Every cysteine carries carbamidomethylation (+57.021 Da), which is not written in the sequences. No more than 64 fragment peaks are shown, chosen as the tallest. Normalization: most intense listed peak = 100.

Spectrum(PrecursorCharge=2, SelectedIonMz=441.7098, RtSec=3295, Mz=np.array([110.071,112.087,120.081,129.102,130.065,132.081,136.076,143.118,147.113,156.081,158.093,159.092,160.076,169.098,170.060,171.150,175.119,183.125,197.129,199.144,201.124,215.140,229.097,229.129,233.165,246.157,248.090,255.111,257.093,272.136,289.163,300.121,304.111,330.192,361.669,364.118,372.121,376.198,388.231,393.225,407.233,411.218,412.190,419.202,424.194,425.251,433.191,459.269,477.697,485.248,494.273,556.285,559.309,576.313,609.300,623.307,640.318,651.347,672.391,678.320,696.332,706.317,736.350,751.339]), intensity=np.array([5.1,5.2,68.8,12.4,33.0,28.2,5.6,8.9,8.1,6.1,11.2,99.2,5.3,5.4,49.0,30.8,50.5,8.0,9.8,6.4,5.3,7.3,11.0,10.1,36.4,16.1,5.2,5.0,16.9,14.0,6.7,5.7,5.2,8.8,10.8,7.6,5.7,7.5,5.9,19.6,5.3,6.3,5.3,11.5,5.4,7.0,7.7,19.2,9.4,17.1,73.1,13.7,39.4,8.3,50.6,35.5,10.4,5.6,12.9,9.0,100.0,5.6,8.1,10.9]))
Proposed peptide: WSDTFAR
Confidence: confident, 99%
Formula: C40H55N11O12 | Error: +2.1 ppm | Cleavages seen: 6 of 6 | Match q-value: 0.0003 | Protein's organism: Mycobacterium tuberculosis | Neutral mass: 881.405 Da | Order not shown by the fragments: none
Peak annotations: [(175.119, "y1"), (246.157, "y2"), (393.225, "y3"), (494.273, "y4"), (609.300, "y5"), (696.332, "y6"), (158.093, "y1-NH3"), (229.129, "y2-NH3"), (376.198, "y3-NH3"), (678.320, "y6-H2O"), (112.087, "Imm-R-NH3"), (120.081, "Imm-F"), (159.092, "Imm-W")]

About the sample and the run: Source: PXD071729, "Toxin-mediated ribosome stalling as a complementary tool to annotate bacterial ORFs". Source species: Mycobacterium tuberculosis H37Rv. Proteolytic enzyme: trypsin. Instrument: Orbitrap Eclipse.